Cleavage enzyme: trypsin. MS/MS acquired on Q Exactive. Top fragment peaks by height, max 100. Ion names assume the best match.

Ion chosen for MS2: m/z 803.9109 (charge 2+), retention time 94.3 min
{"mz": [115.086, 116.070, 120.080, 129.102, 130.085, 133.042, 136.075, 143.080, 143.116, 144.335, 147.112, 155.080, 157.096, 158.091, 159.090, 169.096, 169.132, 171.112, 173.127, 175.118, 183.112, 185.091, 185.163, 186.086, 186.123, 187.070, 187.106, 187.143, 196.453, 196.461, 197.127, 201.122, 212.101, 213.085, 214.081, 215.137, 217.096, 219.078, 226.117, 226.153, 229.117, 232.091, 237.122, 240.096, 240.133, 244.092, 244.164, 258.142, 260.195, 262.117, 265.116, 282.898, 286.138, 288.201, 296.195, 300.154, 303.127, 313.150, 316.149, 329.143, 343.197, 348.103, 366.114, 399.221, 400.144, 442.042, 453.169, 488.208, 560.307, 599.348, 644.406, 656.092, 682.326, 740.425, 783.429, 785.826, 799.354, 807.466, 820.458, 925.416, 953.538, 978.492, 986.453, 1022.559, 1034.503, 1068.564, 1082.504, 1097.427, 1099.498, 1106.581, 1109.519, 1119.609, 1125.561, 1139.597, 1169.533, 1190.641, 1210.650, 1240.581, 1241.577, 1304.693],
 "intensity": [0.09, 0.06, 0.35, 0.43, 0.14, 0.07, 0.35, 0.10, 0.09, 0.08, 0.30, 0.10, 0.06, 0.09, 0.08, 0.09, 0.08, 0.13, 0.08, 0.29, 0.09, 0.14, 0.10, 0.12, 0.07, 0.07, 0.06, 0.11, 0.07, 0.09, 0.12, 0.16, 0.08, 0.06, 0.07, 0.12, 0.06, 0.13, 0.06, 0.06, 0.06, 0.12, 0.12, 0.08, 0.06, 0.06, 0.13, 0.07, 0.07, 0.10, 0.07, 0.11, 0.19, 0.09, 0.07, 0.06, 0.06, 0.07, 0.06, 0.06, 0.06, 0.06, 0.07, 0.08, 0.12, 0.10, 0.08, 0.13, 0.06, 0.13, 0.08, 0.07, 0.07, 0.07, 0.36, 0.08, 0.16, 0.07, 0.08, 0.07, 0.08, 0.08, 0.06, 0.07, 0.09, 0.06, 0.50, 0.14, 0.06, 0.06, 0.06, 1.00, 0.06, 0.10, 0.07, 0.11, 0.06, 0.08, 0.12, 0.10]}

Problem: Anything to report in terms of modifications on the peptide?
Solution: No, nothing to report.

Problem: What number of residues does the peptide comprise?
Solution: Its length is 16 residues.

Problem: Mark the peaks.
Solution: y(10) = 1119.61; Imm-Y = 136.08; y(1) = 175.12; b(6) = 488.21; b(3) = 232.09; b(5)-17 = 400.14; y(11) = 1190.64; y(12) = 1304.69; y(1)-17 = 158.09; y(2) = 288.20; y(6) = 644.41; y(9) = 1022.56; int(PSQ) = 313.15; y(7) = 807.47; b(3)-18 = 214.08; y(10)(2+) = 560.31; b(4) = 303.13

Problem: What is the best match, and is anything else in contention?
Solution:
#1 SSGANAPSQYITAALR | 99%

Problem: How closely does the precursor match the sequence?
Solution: Calculated m/z 803.9128 implies an error of -2.4 ppm.